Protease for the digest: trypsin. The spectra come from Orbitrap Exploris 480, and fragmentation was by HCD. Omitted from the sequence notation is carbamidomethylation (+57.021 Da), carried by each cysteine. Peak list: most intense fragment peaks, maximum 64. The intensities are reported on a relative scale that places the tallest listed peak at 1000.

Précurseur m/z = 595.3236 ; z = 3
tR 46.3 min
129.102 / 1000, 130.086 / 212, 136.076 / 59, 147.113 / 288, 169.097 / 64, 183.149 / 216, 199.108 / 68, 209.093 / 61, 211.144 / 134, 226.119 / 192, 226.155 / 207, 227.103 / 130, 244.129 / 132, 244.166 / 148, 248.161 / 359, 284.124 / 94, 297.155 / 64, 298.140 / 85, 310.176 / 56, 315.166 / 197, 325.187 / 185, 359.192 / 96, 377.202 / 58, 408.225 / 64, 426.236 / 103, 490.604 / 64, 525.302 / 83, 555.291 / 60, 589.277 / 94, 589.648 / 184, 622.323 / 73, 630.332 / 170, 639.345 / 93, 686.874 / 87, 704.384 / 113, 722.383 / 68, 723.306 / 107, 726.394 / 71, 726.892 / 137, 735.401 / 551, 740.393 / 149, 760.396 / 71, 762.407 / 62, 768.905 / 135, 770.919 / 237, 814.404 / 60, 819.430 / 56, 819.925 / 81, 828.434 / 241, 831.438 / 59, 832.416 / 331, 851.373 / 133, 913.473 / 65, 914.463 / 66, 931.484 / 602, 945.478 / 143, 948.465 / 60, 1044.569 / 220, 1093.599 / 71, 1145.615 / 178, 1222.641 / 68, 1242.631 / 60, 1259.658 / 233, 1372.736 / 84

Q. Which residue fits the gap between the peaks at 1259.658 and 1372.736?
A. A residue mass of 113.084, that of leucine or isoleucine (L/I), matches the observed gap of 113.078.

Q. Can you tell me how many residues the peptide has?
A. Peptide length = 16 residues.

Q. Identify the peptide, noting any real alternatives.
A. KDAPLNTIVSRPDETK (99%)

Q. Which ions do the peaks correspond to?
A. 129.102 -> y1-18, 130.086 -> y1-17, 147.113 -> y1, 169.097 -> internal AP, 183.149 -> internal PL-28, 211.144 -> internal PL, 226.119 -> b2-18, 227.103 -> b2-17, 244.129 -> b2, 248.161 -> y2, 284.124 -> internal DAP, 297.155 -> b3-18, 298.140 -> b3-17, 315.166 -> b3, 325.187 -> internal PLN, 359.192 -> y3-18, 377.202 -> y3, 426.236 -> internal PLNT, 490.604 -> y13^3+, 525.302 -> b5, 589.277 -> y5, 589.648 -> precursor-17^3+, 622.323 -> b6-17, 630.332 -> y11^2+, 639.345 -> b6, 686.874 -> y12^2+, 704.384 -> b13^2+, 722.383 -> b7-18, 726.394 -> y13-18^2+, 726.892 -> y13-17^2+, 735.401 -> y13^2+, 740.393 -> b7, 760.396 -> b14-17^2+, 762.407 -> y14-17^2+, 768.905 -> b14^2+, 770.919 -> y14^2+, 814.404 -> y7-18, 819.430 -> b15^2+, 819.925 -> y15-17^2+, 828.434 -> y15^2+, 832.416 -> y7, 913.473 -> y8-18, 914.463 -> y8-17, 931.484 -> y8, 1044.569 -> y9, 1145.615 -> y10, 1242.631 -> y11-17, 1259.658 -> y11, 1372.736 -> y12